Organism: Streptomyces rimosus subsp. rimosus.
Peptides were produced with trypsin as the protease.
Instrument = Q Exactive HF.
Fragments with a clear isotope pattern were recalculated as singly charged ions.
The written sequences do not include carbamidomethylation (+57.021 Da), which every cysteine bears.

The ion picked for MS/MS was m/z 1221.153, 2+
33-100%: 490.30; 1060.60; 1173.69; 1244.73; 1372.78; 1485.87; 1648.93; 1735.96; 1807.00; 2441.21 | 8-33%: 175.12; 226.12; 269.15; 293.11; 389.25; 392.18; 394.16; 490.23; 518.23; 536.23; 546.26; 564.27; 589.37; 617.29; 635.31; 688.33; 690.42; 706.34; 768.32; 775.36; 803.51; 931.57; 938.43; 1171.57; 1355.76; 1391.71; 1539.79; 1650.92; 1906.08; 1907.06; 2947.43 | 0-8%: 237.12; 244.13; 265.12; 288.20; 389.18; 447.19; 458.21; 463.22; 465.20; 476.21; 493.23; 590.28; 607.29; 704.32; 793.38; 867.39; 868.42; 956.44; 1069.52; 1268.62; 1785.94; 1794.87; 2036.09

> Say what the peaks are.
175.12 y1
226.12 b3-H2O
237.12 TY-CO internal
244.13 b3
265.12 TY internal
288.20 y2
293.11 YE internal
389.18 b4-H2O
389.25 y3
392.18 YEV internal
394.16 TYE internal
463.22 YEVA internal
465.20 ATYE internal
490.30 y4
493.23 TYEV internal
518.23 b5-H2O
536.23 b5
589.37 y5
617.29 b6-H2O
635.31 b6
688.33 b7-H2O
690.42 y6
706.34 b7
775.36 b8-H2O
793.38 b8
931.57 y8
938.43 b9-H2O
956.44 b9
1060.60 y9
1069.52 b10
1173.69 y10
1244.73 y11
1268.62 b12
1355.76 y12-NH3
1372.78 y12
1485.87 y13
1648.93 y14
1735.96 y15
1807.00 y16
1906.08 y17

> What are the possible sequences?
AATYEVASYIQAIEQLTVTTLR [99%]